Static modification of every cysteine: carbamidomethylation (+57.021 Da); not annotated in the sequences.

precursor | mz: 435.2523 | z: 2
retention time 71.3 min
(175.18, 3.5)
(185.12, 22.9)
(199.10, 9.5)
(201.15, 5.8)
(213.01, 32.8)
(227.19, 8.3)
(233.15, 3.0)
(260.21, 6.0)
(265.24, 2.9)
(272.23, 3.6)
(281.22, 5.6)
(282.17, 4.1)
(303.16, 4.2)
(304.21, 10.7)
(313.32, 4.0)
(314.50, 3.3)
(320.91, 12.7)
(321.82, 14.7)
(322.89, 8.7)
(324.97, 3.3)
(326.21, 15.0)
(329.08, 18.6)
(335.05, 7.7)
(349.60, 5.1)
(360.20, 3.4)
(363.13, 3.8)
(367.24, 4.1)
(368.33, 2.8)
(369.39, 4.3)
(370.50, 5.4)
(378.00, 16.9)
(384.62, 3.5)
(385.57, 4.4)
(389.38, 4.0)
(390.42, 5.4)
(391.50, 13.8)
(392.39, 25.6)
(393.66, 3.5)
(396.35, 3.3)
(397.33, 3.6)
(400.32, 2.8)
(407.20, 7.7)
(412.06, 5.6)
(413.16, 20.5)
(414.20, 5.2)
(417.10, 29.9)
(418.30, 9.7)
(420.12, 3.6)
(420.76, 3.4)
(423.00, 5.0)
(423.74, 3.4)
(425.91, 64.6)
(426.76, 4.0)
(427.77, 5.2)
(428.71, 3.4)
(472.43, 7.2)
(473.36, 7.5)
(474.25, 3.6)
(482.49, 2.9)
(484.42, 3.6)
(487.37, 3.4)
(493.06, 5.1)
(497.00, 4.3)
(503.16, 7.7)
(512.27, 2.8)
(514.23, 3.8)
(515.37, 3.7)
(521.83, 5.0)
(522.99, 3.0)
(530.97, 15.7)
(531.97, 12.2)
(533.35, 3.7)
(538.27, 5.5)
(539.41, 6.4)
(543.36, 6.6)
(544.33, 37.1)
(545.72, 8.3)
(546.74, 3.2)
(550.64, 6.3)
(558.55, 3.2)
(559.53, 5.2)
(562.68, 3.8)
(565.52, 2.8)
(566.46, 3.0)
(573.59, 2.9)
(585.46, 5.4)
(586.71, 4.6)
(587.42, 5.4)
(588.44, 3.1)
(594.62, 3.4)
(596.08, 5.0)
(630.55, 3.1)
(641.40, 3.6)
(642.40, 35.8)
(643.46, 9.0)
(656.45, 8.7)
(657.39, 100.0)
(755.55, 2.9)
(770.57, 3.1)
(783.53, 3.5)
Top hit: VLIMMPR[Label:13C(6)15N(4)]
Confidence: 99%
Modifications: a heavy SILAC label on R7
Monoisotopic mass: 868.4902 Da
Precursor mass error: -0.2 ppm
Intensity explained: 36%
Backbone bonds with an ion: 3 of 6
Residues the ladder does not order: V1-L2, M5-R7
Explained peaks:
* 185.12 = y1 or a2
* 213.01 = b2
* 326.21 = b3
* 329.08 = y5^2
* 413.16 = y3
* 414.20 = y3 M+1
* 425.91 = p-H2O^2
* 544.33 = y4
* 657.39 = y5

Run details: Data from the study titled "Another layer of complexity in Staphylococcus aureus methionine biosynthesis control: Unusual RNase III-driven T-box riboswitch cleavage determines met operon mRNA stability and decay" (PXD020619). The sample under study is from Staphylococcus aureus subsp. aureus str. Newman. The digesting enzyme was trypsin. The spectra were recorded with CID fragmentation. MS2 resolution: low (0.5 m/z tolerance).